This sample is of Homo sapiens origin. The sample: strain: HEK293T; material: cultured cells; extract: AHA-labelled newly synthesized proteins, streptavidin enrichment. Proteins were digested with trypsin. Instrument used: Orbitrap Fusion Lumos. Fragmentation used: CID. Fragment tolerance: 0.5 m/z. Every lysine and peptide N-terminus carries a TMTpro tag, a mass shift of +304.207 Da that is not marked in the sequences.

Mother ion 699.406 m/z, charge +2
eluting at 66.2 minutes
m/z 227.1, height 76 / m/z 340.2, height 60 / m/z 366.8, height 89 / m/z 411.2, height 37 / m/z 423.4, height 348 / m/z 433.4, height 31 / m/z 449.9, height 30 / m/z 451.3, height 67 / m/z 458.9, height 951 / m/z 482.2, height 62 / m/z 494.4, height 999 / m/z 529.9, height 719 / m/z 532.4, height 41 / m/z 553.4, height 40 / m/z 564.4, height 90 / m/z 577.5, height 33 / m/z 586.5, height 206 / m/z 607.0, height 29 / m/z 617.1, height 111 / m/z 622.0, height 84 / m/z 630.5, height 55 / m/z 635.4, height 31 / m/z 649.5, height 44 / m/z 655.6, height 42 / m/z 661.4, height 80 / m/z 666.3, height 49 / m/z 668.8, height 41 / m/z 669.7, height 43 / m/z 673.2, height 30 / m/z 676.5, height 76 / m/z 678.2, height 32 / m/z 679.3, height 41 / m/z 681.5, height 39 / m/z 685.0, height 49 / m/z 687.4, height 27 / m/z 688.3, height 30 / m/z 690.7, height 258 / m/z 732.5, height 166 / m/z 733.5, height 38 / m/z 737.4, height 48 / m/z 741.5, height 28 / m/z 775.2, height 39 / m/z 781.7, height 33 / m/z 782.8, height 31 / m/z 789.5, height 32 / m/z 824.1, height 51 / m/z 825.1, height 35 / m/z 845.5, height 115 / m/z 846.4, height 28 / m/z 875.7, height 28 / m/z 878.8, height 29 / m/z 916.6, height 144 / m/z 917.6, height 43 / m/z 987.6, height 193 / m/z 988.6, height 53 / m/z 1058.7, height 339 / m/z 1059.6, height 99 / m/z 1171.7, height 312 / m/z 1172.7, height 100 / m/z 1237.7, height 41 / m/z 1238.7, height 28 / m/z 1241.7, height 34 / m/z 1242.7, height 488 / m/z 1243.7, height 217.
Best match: ARALEAAALAH (60%); ARAELAAALAH (30%)
The order of two neighbouring residues is in doubt.
Peaks accounted for (best match):
- y2, 227.1
- y3, 340.2
- y4, 411.2
- y5, 482.2
- y6, 553.4
- b2, 532.4
- b5, 845.5
- b5^2, 423.4
- b6, 916.6
- b6^2, 458.9
- b7, 987.6
- b7^2, 494.4
- b8, 1058.7
- b8^2, 529.9
- b9, 1171.7
- b10, 1242.7
- b10^2, 622.0
- b9^2 or b3-NH3, 586.5
- prec-H2O^2, 690.7
- b5 isotope, 846.4
- b6 isotope, 917.6
- b7 isotope, 988.6
- b8 isotope, 1059.6
- b9 isotope, 1172.7
- b10 isotope, 1243.7